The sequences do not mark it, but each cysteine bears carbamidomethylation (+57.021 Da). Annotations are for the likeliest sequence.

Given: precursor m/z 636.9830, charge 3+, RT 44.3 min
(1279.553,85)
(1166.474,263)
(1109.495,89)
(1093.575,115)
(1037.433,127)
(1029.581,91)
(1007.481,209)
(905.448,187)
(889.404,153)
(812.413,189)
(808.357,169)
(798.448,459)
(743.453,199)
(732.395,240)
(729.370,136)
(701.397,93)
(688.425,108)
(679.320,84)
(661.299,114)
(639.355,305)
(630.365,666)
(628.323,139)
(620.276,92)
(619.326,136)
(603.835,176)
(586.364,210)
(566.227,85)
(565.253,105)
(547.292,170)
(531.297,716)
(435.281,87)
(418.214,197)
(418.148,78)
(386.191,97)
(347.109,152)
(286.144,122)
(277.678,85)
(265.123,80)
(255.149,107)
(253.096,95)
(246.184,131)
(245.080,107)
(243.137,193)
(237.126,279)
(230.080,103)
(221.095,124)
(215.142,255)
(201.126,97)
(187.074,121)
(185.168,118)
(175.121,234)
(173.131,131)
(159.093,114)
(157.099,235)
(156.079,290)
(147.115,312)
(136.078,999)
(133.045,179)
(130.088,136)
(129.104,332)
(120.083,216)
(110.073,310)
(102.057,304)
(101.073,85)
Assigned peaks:
imm(E) 102.057
imm(H) 110.073
y(1) 175.121
int. GGD 230.080
b(2) 253.096
y(3) 418.214
y(4) 531.297
b(5) 566.227
y(5) 630.365
b(6)-H2O 661.299
b(6) 679.320
y(6) 743.453
b(7) 808.357
b(10) 1037.433
b(11) 1166.474
b(12) 1279.553
First choice: DHPESIEGGDELVLNER
Reliability: 90%
Formula: C79H125N23O32
Theoretical neutral mass: 1907.8861 Da
Mass error: +21.5 ppm
Source protein: Arginine deiminase (arcA, A0AAW9JM70)
Position in protein: 209-225
Observed mass: 1907.927 Da

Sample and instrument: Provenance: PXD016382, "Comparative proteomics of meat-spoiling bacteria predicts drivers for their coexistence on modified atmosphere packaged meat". Recorded for this sample: material: bacterial cells; medium: meat simulation medium; time: exponential growth phase. Protein cleavage by trypsin. The peptide ions were fragmented by HCD; the mass spectrometer was Q Exactive HF-X.